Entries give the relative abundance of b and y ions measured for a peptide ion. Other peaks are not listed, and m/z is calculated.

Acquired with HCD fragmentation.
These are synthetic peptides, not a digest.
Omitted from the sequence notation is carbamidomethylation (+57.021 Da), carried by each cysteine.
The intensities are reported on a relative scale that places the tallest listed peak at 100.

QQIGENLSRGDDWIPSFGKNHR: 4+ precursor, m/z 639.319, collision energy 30
1356.681,2 = y11
942.490,94 = y8
845.438,16 = y7
766.717,14 = y20+++
758.406,11 = y6
729.023,41 = y19+++
710.352,8 = b19+++
667.001,11 = y17+++
657.308,2 = b12++
628.987,6 = y16+++
611.337,16 = y5
599.794,2 = b11++
591.292,5 = y15+++
554.316,2 = y4
471.749,100 = y8++
426.221,3 = y3
423.222,6 = y7++
379.706,8 = y6++
306.172,2 = y5++
257.124,9 = b2
175.119,10 = y1

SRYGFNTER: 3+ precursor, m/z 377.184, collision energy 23
725.337,15 = b6
723.342,1 = y6
666.321,2 = y5
611.294,57 = b5
521.757,1 = y8++
519.252,66 = y4
464.225,100 = b4
443.706,1 = y7++
413.696,3 = b7++
407.204,8 = b3
405.209,72 = y3
363.172,4 = b6++
362.175,1 = y6++
333.664,2 = y5++
306.150,6 = b5++
304.162,29 = y2
260.130,6 = y4++
244.140,13 = b2
232.616,3 = b4++
204.106,1 = b3++
203.108,6 = y3++
175.119,12 = y1

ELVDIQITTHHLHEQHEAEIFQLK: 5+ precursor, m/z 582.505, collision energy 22
780.401,54 = y19+++
737.715,100 = y18+++
700.020,89 = y17+++
666.338,22 = y16+++
632.655,10 = y15+++
535.324,9 = y4
457.229,9 = b4
243.134,11 = b2
147.113,6 = y1

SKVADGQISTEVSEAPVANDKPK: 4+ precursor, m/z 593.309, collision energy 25
1155.600,6 = y11
1116.553,6 = b11
987.511,4 = b10
939.526,8 = y9
868.489,46 = y8
799.431,19 = b8
786.399,46 = y15++
771.436,5 = y7
742.883,25 = y14++
716.352,12 = b14++
692.359,54 = y13++
686.347,42 = b7
672.367,20 = y6
627.838,100 = y12++
608.314,4 = b12++
601.330,10 = y5
578.304,98 = y11++
558.780,7 = b11++
558.288,8 = b6
534.788,15 = y10++
524.602,5 = y15+++
495.591,6 = y14+++
494.259,13 = b10++
470.267,25 = y9++
443.735,8 = b9++
434.748,47 = y8++
418.894,3 = y12+++
400.219,9 = b8++
386.222,12 = y7++
372.261,6 = y3
343.677,4 = b7++
336.687,5 = y6++
315.203,3 = b3
244.166,10 = y2
216.134,3 = b2
147.113,10 = y1

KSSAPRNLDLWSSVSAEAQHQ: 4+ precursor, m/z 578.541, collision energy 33
1082.595,9 = b10
1043.475,1 = y10
969.511,7 = b9
956.443,3 = y9
869.411,6 = y8
814.923,4 = b15++
770.343,100 = y7
728.354,2 = y20+++
722.363,27 = b20+++
721.873,37 = b13++
683.311,37 = y6
678.357,30 = b12++
634.841,39 = b11++
612.274,40 = y5
567.297,4 = b16+++
543.618,6 = b15+++
541.801,92 = b10++
485.259,39 = b9++
483.231,48 = y4
471.256,1 = b5
452.574,1 = b12+++
435.209,2 = y8++
427.746,3 = b8++
423.563,15 = b11+++
412.194,14 = y3
385.675,9 = y7++
374.203,2 = b4
342.159,7 = y6++
306.640,3 = y5++
284.135,87 = y2
242.119,2 = y4++
216.134,4 = b2
147.076,73 = y1

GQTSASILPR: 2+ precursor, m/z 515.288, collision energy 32
844.489,100 = y8
743.441,69 = y7
656.409,47 = y6
585.372,63 = y5
498.340,17 = y4
445.204,1 = b5
385.256,24 = y3
287.135,10 = b3
272.172,29 = y2
186.087,48 = b2
175.119,6 = y1

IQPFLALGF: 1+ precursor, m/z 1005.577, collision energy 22
892.493,2 = y8
840.498,32 = b8
783.476,78 = b7
764.434,100 = y7
670.392,52 = b6
599.355,28 = b5
520.313,4 = y5
486.271,7 = b4
407.229,1 = y4
339.203,1 = b3
242.150,5 = b2

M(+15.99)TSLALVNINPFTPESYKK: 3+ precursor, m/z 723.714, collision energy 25
1437.737,5 = y12
1323.694,5 = y11
1210.610,37 = y10
1096.567,100 = y9
1073.566,9 = b10
1011.549,13 = y18++
999.515,11 = y8
961.025,67 = y17++
959.523,13 = b9
917.509,34 = y16++
860.967,63 = y15++
852.446,29 = y7
846.439,45 = b8
825.448,41 = y14++
768.906,32 = y13++
751.398,52 = y6
732.396,24 = b7
719.372,27 = y12++
662.351,13 = y11++
654.346,3 = y5
633.328,23 = b6
605.809,33 = y10++
548.787,73 = y9++
525.303,5 = y4
520.244,19 = b5
449.206,9 = b4
426.727,3 = y7++
376.203,6 = y6++
336.122,12 = b3
275.208,3 = y2
249.090,79 = b2
147.113,9 = y1

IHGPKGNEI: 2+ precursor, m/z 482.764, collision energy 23
851.437,5 = y8
833.426,12 = b8
714.378,100 = y7
704.384,4 = b7
657.357,7 = y6
560.304,1 = y5
533.319,2 = b5
426.222,78 = y8++
417.217,34 = b8++
308.172,7 = b3
261.145,1 = y2
251.150,55 = b2
132.102,6 = y1

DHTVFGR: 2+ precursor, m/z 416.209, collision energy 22
657.299,1 = b6
600.278,1 = b5
579.325,100 = y5
478.277,35 = y4
453.209,4 = b4
379.209,18 = y3
358.696,28 = y6++
354.141,15 = b3
253.093,99 = b2
232.140,4 = y2
175.119,3 = y1